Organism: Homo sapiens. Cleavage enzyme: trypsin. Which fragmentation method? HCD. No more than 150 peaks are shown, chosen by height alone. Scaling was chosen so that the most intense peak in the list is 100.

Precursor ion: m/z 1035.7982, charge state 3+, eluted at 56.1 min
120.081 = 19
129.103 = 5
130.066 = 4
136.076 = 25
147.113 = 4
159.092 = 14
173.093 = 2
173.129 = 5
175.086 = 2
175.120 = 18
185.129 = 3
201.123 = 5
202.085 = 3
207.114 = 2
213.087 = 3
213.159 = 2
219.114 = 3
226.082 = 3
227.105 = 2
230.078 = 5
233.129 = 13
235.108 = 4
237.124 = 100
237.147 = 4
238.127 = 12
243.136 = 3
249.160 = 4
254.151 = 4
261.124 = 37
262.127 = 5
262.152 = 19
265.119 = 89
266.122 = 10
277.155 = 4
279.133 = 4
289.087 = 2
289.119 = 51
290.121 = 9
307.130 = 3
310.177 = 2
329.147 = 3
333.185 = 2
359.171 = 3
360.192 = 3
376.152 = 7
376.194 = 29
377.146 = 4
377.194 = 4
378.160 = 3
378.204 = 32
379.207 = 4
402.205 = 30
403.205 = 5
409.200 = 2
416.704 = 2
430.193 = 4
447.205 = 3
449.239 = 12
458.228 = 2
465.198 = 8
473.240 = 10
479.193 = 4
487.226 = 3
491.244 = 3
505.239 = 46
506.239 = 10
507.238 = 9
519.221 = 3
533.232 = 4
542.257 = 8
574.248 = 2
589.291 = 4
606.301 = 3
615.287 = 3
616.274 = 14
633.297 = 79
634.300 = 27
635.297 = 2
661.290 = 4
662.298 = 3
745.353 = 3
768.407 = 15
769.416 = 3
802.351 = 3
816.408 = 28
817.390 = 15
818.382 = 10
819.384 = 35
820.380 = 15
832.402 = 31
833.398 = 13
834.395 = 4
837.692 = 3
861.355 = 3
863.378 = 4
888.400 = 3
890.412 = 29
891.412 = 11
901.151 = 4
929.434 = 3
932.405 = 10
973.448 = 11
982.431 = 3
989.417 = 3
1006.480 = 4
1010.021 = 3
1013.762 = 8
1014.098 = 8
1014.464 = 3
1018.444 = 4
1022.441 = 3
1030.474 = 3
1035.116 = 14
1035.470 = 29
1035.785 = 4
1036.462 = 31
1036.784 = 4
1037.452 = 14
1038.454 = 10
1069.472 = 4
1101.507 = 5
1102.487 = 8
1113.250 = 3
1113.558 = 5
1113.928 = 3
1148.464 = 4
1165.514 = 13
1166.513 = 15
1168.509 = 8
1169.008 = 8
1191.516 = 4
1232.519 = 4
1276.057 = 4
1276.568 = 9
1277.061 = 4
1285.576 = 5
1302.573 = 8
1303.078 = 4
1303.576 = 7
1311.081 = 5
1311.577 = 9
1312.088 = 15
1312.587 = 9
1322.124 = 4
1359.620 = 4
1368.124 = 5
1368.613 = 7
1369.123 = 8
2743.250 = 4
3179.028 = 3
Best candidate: TYIASQGC[Carbamidomethyl]LEATVNDFWQMAWQENSR
Probability: 0.90
Mods: carbamidomethylation on C8 | Elemental formula: C135H197N37O44S2 | Calculated mass: 3104.3757 Da | Explained intensity: 48% | From protein: Tyrosine-protein phosphatase non-receptor type 6 (PTPN6, P29350) | Protein positions: 320-345 | Organism: Homo sapiens | Residues whose order the peaks leave open: T1-Y2, Q6-M19
Labelled peaks:
y_1	175.12
y_2	262.15
y_3	376.19
y_4	505.24
y_5	633.30
y_6	819.38
y_7	890.41
y_21++	1285.58
b_2	265.12
b_3	378.20
b_4	449.24
y_3-NH3	359.17
y_4-H2O	487.23
y_5-H2O	615.29
y_5-NH3	616.27
y_6-NH3	802.35
y_21-H2O++	1276.57
b_3-H2O	360.19
b_8-H2O	863.38
a_2	237.12
int. AT	173.09
int. TV-CO	173.13
int. IA	185.13
int. TV	201.12
int. ND	230.08
int. LE	243.14
int. YI-CO	249.16
int. YI	277.16
int. VND	329.15
int. NDF	377.15
int. TVND	430.19
imm F	120.08
imm Y	136.08
imm W	159.09
a_2 isotope	238.13
b_2 isotope	266.12
y_3 isotope	377.19
b_3 isotope	379.21
y_4 isotope	506.24
y_5 isotope	634.30
y_6 isotope	820.38
y_7 isotope	891.41
y_21-H2O++ isotope	1277.06